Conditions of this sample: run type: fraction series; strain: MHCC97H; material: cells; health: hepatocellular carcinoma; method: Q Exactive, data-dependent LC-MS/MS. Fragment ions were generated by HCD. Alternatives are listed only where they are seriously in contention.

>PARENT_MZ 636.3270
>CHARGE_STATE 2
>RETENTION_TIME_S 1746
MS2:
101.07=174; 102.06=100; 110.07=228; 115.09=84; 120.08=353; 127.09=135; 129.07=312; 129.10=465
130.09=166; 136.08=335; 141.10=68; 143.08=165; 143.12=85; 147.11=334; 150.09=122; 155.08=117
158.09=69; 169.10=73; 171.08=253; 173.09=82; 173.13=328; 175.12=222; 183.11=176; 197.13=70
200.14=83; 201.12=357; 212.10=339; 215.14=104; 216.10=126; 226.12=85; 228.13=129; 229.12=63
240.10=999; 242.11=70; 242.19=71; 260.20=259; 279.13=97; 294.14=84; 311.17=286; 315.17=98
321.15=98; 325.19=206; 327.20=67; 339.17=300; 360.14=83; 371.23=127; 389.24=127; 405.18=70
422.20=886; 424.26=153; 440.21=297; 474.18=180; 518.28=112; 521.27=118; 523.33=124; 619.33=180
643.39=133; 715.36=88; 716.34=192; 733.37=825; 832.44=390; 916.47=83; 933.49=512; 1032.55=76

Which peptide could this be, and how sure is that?
[Gln->pyro-Glu]-QQVTVNTEELK
Confidence: 0.99

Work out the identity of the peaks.
immonium Q	101.07
immonium E	102.06
y1-H2O	129.10
y1-NH3	130.09
y1	147.11
internal VT-CO	173.13
internal VT-H2O	183.11
internal QV-CO	200.14
internal VT	201.12
a2	212.10
internal NT	216.10
internal QV	228.13
b2	240.10
y2-H2O	242.19
y2	260.20
a3	311.17
internal TVN	315.17
b3-H2O	321.15
b3	339.17
internal TEE	360.14
y3-H2O	371.23
y3	389.24
b4-H2O	422.20
b4	440.21
internal NTEE	474.18
y4	518.28
b5-H2O	521.27
y5	619.33
y6-H2O	715.36
y6-NH3	716.34
y6	733.37
y7	832.44
y8-NH3	916.47
y8	933.49
y9	1032.55